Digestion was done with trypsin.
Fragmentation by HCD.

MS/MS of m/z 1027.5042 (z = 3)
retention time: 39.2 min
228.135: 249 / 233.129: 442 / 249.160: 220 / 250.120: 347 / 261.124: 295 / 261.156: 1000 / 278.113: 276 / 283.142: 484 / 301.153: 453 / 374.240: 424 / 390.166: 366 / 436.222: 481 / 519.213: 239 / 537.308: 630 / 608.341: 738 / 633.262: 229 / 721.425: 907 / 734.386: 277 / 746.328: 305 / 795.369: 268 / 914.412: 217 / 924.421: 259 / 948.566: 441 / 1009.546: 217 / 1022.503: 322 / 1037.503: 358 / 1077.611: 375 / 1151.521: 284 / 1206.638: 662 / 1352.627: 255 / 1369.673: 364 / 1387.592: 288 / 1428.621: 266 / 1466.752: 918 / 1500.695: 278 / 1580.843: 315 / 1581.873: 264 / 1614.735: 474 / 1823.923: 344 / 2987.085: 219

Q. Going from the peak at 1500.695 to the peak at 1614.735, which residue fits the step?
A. They sit 114.040 apart, and that matches asparagine (N) (residue mass 114.043).

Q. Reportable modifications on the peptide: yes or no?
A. The answer is no.

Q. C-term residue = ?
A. K, lysine.

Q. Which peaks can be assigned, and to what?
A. 261.156 [y2 +NK]; 374.240 [y3 +I]; 537.308 [y4 +Y]; 608.341 [y5 +A]; 721.425 [y6 +L]; 1206.638 [y10]; 1466.752 [y12 +PY]; 301.153 [b3 +VSN]; 1500.695 [b13]; 1614.735 [b14 +N]; 283.142 [b3-H2O]; 228.135 [internal-IN]; 233.129 [internal-PY-CO]; 250.120 [internal-NY-CO]; 261.124 [internal-PY]; 278.113 [internal-NY]; 390.166 [internal-PYE]

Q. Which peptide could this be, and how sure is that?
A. VSNYESDNVHIEINPYEENILAYINK
Probability correct: 0.99

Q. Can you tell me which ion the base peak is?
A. Ion: y2. m/z: 261.156. Corresponds to the last 2 residues (NK), charge 1+.